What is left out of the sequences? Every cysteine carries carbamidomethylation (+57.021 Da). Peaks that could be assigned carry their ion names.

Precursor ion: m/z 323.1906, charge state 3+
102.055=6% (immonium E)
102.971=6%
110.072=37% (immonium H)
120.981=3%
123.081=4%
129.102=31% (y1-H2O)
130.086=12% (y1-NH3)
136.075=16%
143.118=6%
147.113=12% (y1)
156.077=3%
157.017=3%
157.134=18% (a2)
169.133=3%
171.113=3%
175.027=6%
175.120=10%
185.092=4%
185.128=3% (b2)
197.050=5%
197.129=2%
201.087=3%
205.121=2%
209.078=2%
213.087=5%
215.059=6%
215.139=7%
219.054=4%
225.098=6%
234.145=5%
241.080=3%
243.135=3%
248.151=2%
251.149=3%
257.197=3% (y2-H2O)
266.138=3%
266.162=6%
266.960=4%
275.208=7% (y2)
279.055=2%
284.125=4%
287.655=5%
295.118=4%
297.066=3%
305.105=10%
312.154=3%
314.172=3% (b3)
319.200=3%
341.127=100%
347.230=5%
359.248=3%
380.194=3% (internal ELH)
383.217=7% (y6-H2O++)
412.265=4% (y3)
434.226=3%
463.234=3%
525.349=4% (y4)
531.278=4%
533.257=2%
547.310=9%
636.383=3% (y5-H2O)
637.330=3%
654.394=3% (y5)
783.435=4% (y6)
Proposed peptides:
* ALEELHKK - confident, 99%
Modified residues: none; Error: +0.1 ppm; Matched intensity: 34%; Bonds covered: 6 of 7; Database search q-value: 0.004; Measured neutral mass: 966.550 Da; Residues the ladder does not order: A1-L2

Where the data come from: Material from Arabidopsis thaliana was analysed. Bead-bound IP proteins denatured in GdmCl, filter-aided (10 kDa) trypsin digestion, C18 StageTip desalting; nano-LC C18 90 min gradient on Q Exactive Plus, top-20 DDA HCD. Sample conditions: genotype: FER-GFP transgenic; treatment: FER-GFP pull-down. Peptides were generated by digestion with trypsin. Data were collected with HCD fragmentation on Q Exactive Plus.